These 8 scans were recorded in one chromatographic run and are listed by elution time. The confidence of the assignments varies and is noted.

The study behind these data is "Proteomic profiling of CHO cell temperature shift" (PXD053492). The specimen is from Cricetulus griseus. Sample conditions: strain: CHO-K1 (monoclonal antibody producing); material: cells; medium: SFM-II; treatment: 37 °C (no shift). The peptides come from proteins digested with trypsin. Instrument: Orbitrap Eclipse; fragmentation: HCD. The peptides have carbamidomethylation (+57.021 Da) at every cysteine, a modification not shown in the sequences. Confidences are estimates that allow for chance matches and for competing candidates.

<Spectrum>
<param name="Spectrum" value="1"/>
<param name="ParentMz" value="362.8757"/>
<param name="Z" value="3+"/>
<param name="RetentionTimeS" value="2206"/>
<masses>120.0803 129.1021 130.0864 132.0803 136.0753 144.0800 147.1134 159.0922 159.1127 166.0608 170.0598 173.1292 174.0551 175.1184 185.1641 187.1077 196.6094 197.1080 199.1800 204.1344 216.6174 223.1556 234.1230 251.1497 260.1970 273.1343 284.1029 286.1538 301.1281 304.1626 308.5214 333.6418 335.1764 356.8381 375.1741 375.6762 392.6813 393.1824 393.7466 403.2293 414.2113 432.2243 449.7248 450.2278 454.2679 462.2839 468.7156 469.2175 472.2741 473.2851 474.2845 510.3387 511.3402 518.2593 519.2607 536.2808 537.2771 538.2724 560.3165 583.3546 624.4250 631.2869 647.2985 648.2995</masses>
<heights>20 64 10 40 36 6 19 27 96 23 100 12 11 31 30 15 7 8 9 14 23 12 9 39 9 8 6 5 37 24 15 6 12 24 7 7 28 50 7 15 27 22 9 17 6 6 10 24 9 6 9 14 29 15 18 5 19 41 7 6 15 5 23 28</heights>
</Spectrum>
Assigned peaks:
147.1134	y_1 +K
204.1344	y_2 +G
335.1764	y_3 +M
432.2243	y_4 +P
216.6174	y_4(2+)
560.3165	y_5 +K
393.7466	y_7(2+) +LL
462.2839	y_8(2+) +H
308.5214	y_8(3+)
301.1281	b_2 +YH
414.2113	b_3 +L
129.1021	y_1-H2O
130.0864	y_1-NH3
187.1077	y_2-NH3
273.1343	a_2
136.0753	imm(Y)
Top hit: YHLLKPMGK (99%)
PTMs: none
Precursor mass error: -0.3 ppm
Specificity: one end was not made by the enzyme

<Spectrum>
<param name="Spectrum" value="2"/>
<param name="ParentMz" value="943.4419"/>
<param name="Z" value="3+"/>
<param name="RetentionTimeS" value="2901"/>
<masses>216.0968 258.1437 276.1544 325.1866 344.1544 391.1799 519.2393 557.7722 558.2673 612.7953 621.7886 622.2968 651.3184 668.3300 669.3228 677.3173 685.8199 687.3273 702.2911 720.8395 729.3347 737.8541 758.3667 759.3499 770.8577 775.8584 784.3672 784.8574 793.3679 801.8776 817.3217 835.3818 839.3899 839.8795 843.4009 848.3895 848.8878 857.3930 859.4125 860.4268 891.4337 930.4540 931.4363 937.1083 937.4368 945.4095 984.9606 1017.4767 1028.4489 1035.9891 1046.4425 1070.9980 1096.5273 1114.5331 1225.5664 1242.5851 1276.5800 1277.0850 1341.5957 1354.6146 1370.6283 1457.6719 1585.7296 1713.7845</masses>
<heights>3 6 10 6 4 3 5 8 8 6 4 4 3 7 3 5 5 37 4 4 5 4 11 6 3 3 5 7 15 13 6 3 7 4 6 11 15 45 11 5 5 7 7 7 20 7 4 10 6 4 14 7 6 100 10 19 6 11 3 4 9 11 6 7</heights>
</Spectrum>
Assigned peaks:
276.1544	y_2 +EK
391.1799	y_3 +D
519.2393	y_5 +GA
687.3273	y_7 +PA
758.3667	y_8 +A
859.4125	y_9 +T
930.4540	y_10 +A
1017.4767	y_11 +S
1114.5331	y_12 +P
557.7722	y_12(2+)
1242.5851	y_13 +Q
1370.6283	y_14 +Q
685.8199	y_14(2+)
1457.6719	y_15 +S
729.3347	y_15(2+)
1585.7296	y_16 +Q
793.3679	y_16(2+)
891.4337	y_18(2+) +PV
622.2968	b_11(2+)
1035.9891	b_19(2+)
1277.0850	b_25(2+)
1341.5957	b_26(2+) +E
258.1437	y_2-H2O
669.3228	y_7-H2O
1096.5273	y_12-H2O
612.7953	y_13-H2O(2+)
784.3672	y_16-H2O(2+)
1225.5664	b_11-H2O
1354.6146	b_12-NH3
677.3173	b_12-H2O(2+)
720.8395	b_13-H2O(2+)
784.8574	b_14-H2O(2+)
848.8878	b_15-H2O(2+)
937.4368	p-H2O(3+)
216.0968	int(QS)
325.1866	int(PVQ)
344.1544	int(QSQ)
668.3300	int(PVQSQQ)
Top hit: [Carbamyl]-MEEGGRDKTPVQSQQPSATAPAGADEK (50%) or MEEGGRDK[Carbamyl]TPVQSQQPSATAPAGADEK (5%)

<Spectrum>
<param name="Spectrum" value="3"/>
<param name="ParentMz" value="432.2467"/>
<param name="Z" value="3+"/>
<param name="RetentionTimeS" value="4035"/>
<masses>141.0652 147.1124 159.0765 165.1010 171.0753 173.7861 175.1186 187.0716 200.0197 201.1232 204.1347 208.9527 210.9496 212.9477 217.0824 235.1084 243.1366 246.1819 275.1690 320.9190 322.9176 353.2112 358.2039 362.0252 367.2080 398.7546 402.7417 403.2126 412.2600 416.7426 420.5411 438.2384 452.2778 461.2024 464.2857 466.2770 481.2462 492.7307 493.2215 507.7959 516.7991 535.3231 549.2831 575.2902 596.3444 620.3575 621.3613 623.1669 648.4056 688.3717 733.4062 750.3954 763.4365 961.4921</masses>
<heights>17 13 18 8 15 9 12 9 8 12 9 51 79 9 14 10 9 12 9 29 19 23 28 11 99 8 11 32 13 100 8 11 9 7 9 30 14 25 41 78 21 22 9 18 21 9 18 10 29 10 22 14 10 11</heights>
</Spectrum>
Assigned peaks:
412.2600	b_4
596.3444	b_6 +PS
733.4062	b_7 +H
367.2080	b_7(2+)
416.7426	b_8(2+) +V
466.2770	b_9(2+) +V
516.7991	b_10(2+) +T
358.2039	b_7-H2O(2+)
507.7959	b_10-H2O(2+)
Top hit: RAALPSHVVTML (98%)
PTMs: none
Precursor mass error: -3.4 ppm
Specificity: one end was not made by the enzyme

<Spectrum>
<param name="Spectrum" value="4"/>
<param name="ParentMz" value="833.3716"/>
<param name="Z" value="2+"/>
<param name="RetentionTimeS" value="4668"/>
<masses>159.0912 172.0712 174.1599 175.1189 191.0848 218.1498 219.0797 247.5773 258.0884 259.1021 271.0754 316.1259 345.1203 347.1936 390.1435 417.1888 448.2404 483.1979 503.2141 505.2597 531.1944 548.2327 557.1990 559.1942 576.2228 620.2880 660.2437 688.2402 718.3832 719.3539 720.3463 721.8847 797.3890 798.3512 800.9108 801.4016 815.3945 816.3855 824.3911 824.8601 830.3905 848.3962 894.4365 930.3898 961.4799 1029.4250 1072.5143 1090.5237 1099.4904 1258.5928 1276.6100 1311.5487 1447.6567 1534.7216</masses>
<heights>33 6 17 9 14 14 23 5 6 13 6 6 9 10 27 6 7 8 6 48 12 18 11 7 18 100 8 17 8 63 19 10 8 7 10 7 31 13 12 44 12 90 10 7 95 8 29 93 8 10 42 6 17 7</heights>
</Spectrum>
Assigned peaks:
218.1498	y_2 +AK
347.1936	y_3 +E
448.2404	y_4 +T
505.2597	y_5 +G
620.2880	y_6 +N[Deamidated]
719.3539	y_7 +V
848.3962	y_8 +E
961.4799	y_9 +L
1090.5237	y_10 +E
1276.6100	y_11 +W
1447.6567	y_13 +GN
1534.7216	y_14 +S
219.0797	b_2 +MS
390.1435	b_4 +GN
576.2228	b_5 +W
830.3905	y_8-H2O
1072.5143	y_10-H2O
1258.5928	y_11-H2O
258.0884	b_3-H2O
559.1942	b_5-NH3
688.2402	b_6-NH3
1029.4250	b_9-NH3
191.0848	a_2
824.8601	p-NH3(2+)
172.0712	int(GN)
259.1021	int(SGN)
159.0912	imm(W)
Top hit: MSGNWELEVN[Deamidated]GTEAK (99%)
PTMs: deamidation on N10
Precursor mass error: -3.9 ppm

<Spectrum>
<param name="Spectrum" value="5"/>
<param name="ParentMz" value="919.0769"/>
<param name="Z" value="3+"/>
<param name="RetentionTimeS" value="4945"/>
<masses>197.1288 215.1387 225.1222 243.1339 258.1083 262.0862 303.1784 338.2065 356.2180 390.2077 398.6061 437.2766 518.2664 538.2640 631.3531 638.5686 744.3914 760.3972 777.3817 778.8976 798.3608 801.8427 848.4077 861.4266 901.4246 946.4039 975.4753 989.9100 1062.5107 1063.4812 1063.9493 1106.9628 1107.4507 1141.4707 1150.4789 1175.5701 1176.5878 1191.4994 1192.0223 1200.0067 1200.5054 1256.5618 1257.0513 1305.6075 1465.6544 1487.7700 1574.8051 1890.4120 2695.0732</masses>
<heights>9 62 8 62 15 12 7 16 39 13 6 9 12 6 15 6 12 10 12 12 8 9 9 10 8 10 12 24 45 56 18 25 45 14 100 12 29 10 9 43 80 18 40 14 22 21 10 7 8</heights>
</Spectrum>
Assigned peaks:
303.1784	y_3 +AGR
390.2077	y_4 +S
518.2664	y_5 +Q
631.3531	y_6 +I
760.3972	y_7 +E
861.4266	y_8 +T
975.4753	y_9 +N
1062.5107	y_10 +S
1305.6075	y_12 +GW
1465.6544	y_13 +C
801.8427	y_14(2+) +H
946.4039	y_16(2+) +CE
989.9100	y_17(2+) +S
1106.9628	y_19(2+) +SF
1150.4789	y_20(2+) +S
1200.0067	y_21(2+) +V
1256.5618	y_22(2+) +I
243.1339	b_2 +EI
356.2180	b_3 +I
1141.4707	y_20-H2O(2+)
1191.4994	y_21-NH3(2+)
225.1222	b_2-H2O
338.2065	b_3-H2O
437.2766	b_4-H2O
215.1387	a_2
1200.5054	y_21(2+) isotope
Top hit: EIIVSSFSCEHCGWSNTEIQSAGR as its M+1 isotope (99%)
PTMs: only the fixed ones

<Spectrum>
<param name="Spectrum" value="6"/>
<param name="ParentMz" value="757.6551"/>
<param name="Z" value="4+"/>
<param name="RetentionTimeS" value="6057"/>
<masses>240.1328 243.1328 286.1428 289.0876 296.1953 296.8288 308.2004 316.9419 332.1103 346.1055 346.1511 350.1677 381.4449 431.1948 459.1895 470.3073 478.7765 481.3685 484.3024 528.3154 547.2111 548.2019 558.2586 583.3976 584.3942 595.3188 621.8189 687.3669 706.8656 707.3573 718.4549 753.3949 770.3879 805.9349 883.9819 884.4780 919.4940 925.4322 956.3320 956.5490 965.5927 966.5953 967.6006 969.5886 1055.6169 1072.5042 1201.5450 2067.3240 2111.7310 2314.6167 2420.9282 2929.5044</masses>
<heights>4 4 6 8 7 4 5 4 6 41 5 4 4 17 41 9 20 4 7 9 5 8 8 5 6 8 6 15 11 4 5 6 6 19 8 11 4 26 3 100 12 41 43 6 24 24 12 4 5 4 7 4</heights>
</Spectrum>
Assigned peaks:
621.8189	y_12(2+)
706.8656	y_14(2+) +AV
805.9349	y_16(2+) +VV
883.9819	y_18(2+) +GV
919.4940	y_19(2+) +A
770.3879	y_24(3+)
308.2004	b_3 +LPP
718.4549	b_7
884.4780	y_18(2+) isotope
Top hit: LPPLPVTPGMEGAGVVVAVGEGVGDRKPGDR as its M+1 isotope (60%)

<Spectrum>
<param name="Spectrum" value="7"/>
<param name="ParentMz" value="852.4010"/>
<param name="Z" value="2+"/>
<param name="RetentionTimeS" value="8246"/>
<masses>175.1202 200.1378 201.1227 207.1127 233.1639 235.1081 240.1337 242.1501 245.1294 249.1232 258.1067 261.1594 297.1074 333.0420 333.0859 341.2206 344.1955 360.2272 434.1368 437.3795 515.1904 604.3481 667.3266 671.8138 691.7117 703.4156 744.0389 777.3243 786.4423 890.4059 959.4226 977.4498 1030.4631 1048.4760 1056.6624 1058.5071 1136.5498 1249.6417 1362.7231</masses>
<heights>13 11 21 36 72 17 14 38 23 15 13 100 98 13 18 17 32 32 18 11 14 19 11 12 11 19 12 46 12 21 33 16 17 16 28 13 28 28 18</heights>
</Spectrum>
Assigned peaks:
297.1074	y_2 +YD
261.1594	b_2 +FI
360.2272	b_3 +V
604.3481	b_5 +PF
703.4156	b_6 +V
1136.5498	b_10
233.1639	a_2
201.1227	int(VT)
207.1127	int(AY-CO)
235.1081	int(AY)
245.1294	int(PF)
333.0859	int(CGD)
344.1955	int(VPF)
Top hit: FIVPFVTCGDLSAYD (99%)
PTMs: only the fixed ones
Precursor mass error: -2.2 ppm
Specificity: one end was not made by the enzyme

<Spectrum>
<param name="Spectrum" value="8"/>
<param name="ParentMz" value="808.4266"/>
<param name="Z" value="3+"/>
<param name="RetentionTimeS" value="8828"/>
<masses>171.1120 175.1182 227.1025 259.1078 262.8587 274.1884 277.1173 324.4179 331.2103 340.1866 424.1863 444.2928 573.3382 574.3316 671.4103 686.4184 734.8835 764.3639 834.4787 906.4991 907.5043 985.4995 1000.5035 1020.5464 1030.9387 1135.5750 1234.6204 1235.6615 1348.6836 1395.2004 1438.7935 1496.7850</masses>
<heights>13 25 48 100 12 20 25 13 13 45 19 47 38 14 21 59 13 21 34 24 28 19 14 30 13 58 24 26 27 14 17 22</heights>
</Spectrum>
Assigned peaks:
175.1182	y_1 +R
274.1884	y_2 +V
331.2103	y_3 +G
444.2928	y_4 +L
671.4103	y_6 +QV
834.4787	y_7 +Y
1438.7935	y_13
985.4995	b_8
Top hit: LLELCEQVFGTADLYQVLGVR (90%)
PTMs: only the fixed ones
Precursor mass error: +0.6 ppm
Specificity: one end was not made by the enzyme